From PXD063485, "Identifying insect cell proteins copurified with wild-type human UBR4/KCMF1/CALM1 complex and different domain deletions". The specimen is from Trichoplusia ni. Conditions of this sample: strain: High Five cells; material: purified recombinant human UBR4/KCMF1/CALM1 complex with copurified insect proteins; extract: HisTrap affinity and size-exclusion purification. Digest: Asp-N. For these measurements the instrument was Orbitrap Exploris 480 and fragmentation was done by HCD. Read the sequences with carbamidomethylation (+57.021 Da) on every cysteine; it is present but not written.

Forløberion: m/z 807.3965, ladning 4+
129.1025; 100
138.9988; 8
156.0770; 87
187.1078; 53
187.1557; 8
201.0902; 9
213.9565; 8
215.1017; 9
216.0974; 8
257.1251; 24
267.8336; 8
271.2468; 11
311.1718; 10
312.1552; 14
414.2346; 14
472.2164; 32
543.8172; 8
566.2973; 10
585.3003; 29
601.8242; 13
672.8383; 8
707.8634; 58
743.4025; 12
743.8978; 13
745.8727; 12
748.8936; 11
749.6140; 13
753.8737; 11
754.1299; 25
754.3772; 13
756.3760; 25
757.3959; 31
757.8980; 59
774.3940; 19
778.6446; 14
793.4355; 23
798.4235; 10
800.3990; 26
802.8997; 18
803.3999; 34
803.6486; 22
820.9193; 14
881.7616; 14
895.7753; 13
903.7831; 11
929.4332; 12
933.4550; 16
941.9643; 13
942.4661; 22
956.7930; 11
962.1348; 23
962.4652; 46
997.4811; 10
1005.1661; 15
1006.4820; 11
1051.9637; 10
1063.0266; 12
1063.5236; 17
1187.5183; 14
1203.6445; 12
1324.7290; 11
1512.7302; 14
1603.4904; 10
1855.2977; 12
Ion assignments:
156.0770,y1
187.1078,a2
215.1017,b2
257.1251,y2
414.2346,b4
472.2164,y4
585.3003,y5
672.8383,b12++
753.8737,y26++++
754.1299,y26++++ iso1
754.3772,y26++++ iso2
756.3760,y13++
778.6446,y27++++
802.8997,prec-H2O++++
929.4332,y8
933.4550,y16-NH3++
941.9643,y16++
942.4661,y16++ iso1
962.1348,y25+++
962.4652,y25+++ iso1
997.4811,y17-H2O++
1006.4820,y17++
1063.0266,y18++
1063.5236,y18++ iso1
1187.5183,y10
What it could be:
1. DVKAEEKNSTLEQDKPKVEEESQLSQTH: near certain
Modifications: none
Theoretical neutral mass: 3225.5637 Da
Precursor error: -2.1 ppm
Matched intensity: 44%
Cleavages seen: 14 of 27
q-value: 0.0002
Protein match: Biorientation of chromosomes in cell division protein 1-like 1 isoform X1 (LOC113494958, A0A7E5VM79)
Residues: 182-209
Measured neutral mass: 3225.557 Da